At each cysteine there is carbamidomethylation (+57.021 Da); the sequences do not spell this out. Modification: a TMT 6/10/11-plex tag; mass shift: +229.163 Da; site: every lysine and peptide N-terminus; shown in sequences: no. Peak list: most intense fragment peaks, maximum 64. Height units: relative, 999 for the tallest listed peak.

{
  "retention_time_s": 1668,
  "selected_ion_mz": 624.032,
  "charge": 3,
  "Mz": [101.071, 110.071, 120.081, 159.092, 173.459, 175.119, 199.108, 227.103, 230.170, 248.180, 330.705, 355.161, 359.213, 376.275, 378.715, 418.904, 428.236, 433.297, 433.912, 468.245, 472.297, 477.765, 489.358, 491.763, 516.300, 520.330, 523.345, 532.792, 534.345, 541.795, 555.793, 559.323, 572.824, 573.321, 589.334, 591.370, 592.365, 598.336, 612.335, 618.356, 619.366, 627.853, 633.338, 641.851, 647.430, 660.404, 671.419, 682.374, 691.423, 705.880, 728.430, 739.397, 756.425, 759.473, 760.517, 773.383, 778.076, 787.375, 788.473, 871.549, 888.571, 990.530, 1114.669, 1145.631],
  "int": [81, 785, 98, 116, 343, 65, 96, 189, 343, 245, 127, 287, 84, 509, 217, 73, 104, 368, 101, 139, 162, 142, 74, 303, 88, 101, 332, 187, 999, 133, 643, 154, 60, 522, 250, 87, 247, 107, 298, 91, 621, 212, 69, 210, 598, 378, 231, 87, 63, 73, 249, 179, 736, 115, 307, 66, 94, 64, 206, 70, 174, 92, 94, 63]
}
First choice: Q[Deamidated]LFHPEQLITGK 90%; or Q[Deamidated]IFHPEQLITGK 5%
I/L variants: identical fragment masses.
Explained intensity: 62% | Bond coverage: 10 of 11
Marked peaks for the first candidate: 534.345 is y3 | 110.071 is immonium H | 756.425 is b4 | 555.793 is b7(2+) | 619.366 is b3 | 647.430 is y4 | 376.275 is y1 | 433.297 is y2 | 230.170 is intact tag | 760.517 is y5 | 491.763 is b6(2+) | 612.335 is b8(2+) | 355.161 is internal PEQ | 728.430 is a4 | 378.715 is b4(2+) | 227.103 is internal PE | 739.397 is b4-NH3 | 888.571 is y6 | 472.297 is b2 | 468.245 is internal PEQL | 120.081 is immonium F | 199.108 is internal PE-CO | 1114.669 is y8 | 618.356 is precursor-NH3(3+) | 682.374 is internal PEQLIT | 591.370 is a3 | 359.213 is b1 | 101.071 is immonium Q | 871.549 is y6-NH3

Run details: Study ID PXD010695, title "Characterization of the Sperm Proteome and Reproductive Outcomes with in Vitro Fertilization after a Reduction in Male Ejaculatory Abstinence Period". Source organism: Homo sapiens. Sample conditions: material: sperm from semen; clinical group: normal. Digestion was done with trypsin. Recorded with HCD fragmentation (instrument: Orbitrap Fusion).